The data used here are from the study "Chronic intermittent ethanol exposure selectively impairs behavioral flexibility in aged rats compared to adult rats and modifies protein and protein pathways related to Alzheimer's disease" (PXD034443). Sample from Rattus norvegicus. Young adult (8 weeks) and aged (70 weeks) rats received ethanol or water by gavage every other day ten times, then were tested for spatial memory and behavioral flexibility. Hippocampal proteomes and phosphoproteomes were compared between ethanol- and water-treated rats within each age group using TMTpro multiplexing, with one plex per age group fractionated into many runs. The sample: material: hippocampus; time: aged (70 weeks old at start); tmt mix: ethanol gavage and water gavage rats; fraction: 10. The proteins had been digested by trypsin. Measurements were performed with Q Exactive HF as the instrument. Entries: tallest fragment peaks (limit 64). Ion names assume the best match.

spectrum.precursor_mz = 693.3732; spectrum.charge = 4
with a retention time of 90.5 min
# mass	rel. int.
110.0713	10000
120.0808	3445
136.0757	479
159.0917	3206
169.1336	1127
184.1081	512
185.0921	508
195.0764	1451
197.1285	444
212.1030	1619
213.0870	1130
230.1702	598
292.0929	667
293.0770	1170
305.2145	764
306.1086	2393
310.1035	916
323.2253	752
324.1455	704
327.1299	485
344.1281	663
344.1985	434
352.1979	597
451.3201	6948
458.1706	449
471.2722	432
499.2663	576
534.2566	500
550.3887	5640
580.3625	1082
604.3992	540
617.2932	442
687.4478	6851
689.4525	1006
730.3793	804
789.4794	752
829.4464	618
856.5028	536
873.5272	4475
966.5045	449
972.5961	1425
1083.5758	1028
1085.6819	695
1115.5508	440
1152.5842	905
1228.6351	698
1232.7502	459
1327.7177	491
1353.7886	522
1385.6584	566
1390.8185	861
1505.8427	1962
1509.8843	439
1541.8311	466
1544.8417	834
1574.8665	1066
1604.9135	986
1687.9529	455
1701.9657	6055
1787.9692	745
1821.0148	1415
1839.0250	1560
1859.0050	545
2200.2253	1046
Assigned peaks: {"451.3201": "y1 +K[TMTpro]", "550.3887": "y2 +V", "687.4478": "y3 +H", "873.5272": "y4 +W", "972.5961": "y5 +V", "1085.6819": "y6 +L", "1232.7502": "y7 +F", "1390.8185": "y9 +GT", "1505.8427": "y10 +D", "1604.9135": "y11 +V", "1701.9657": "y12 +P", "1839.0250": "y13 +H", "2200.2253": "y16 +FTI", "212.1030": "b2 +NP", "327.1299": "b3 +D", "458.1706": "b4 +M", "856.5028": "y4-NH3", "1821.0148": "y13-H2O", "195.0764": "b2-NH3", "310.1035": "b3-NH3", "184.1081": "a2", "169.1336": "internal-PV-CO", "185.0921": "internal-PD-CO", "197.1285": "internal-PV", "213.0870": "internal-PD", "324.1455": "internal-WH", "344.1281": "internal-PDM", "352.1979": "internal-TIH", "499.2663": "internal-FTIH", "617.2932": "internal-PVDGTF", "110.0713": "imm(H)", "120.0808": "imm(F)", "159.0917": "imm(W)", "305.2145": "cleaved tag"}
Interpretation: NPDMLFTIHPVDGTFLVWHVK[TMTpro]
Probability correct: 99%
Modified residues: a TMTpro tag on K21
Elemental formula: C125[13C]7H197N29[15N]2O32S
Calculated mass: 2769.4637 Da
Matched intensity: 76%
Backbone bonds with an ion: 16 of 20
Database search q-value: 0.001
Precursor neutral mass: 2769.464 Da
Stretches of unproven order: N1-P2, F6-I8, G13-T14